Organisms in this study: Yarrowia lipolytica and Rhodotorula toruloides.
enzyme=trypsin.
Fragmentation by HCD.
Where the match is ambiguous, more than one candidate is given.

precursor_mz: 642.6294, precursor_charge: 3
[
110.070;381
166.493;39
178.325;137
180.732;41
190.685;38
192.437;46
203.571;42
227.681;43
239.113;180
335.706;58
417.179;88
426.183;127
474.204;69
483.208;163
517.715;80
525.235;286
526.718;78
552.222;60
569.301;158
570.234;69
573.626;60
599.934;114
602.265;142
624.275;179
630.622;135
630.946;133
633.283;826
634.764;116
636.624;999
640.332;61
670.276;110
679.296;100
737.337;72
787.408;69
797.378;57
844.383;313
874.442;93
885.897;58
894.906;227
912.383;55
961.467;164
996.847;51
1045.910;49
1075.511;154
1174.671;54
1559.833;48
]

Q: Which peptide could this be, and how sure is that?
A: HTVDSSSHNSSFAPSTHK, probability 99%

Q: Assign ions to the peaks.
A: [(110.07, "Imm-H"), (239.11, "b2"), (417.18, "b8-H2O²⁺"), (426.18, "b8²⁺"), (474.20, "b9-H2O²⁺"), (483.21, "b9²⁺"), (517.72, "b10-H2O²⁺"), (526.72, "b10²⁺"), (569.30, "y5"), (570.23, "b11²⁺"), (634.76, "b12-H2O²⁺"), (636.62, "prec-H2O³⁺"), (640.33, "y6"), (670.28, "b13-H2O²⁺"), (679.30, "b13²⁺"), (737.34, "y14²⁺"), (787.41, "y7"), (844.38, "y16²⁺"), (874.44, "y8"), (885.90, "y17-H2O²⁺"), (894.91, "y17²⁺"), (961.47, "y9"), (1075.51, "y10")]

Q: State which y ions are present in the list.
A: y5, y6, y7, y8, y9, y10, y14, y16 and y17.

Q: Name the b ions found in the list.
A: b2, b8, b9, b10, b11 and b13.

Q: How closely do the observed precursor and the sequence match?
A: The calculated value is m/z 642.6294, and the resulting error is 0.0 ppm.